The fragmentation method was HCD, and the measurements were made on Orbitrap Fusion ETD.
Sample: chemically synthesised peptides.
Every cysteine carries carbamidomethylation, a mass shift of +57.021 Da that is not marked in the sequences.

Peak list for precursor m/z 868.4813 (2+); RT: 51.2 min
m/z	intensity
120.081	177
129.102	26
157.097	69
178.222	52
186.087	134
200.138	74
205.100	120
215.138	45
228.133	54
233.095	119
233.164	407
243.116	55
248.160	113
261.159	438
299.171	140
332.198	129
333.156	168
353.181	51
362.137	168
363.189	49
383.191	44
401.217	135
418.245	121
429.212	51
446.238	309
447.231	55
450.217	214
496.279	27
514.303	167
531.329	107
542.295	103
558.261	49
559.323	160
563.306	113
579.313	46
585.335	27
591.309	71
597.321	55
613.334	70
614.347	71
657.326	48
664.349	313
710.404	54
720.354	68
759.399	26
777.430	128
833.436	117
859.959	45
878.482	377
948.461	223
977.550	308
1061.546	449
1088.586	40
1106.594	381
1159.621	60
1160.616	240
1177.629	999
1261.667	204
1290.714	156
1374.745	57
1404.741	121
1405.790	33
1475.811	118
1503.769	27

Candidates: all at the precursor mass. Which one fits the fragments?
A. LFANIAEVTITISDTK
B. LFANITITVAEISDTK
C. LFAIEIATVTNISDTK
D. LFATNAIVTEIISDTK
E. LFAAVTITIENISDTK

A

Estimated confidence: secure, 99%
Assigned peaks: y2 = 248.160, y3 = 363.189, y4 = 450.217, y5 = 563.306, y6 = 664.349, y7 = 777.430, y8 = 878.482, y9 = 977.550, y10 = 1106.594, y11 = 1177.629, y12 = 1290.714, y13 = 1404.741, y14 = 1475.811, b2 = 261.159, b3 = 332.198, b4 = 446.238, b5 = 559.323, b7 = 759.399, y1-H2O = 129.102, y10-H2O = 1088.586, y11-H2O = 1159.621, y11-NH3 = 1160.616, b4-NH3 = 429.212, b5-NH3 = 542.295, b6-NH3 = 613.334, a2 = 233.164, a4 = 418.245, a5 = 531.329, parent-NH3^2 = 859.959, AN internal = 186.087, NI-CO internal = 200.138, TI internal = 215.138, NI internal = 228.133, ANI internal = 299.171, FAN internal = 333.156, F immonium = 120.081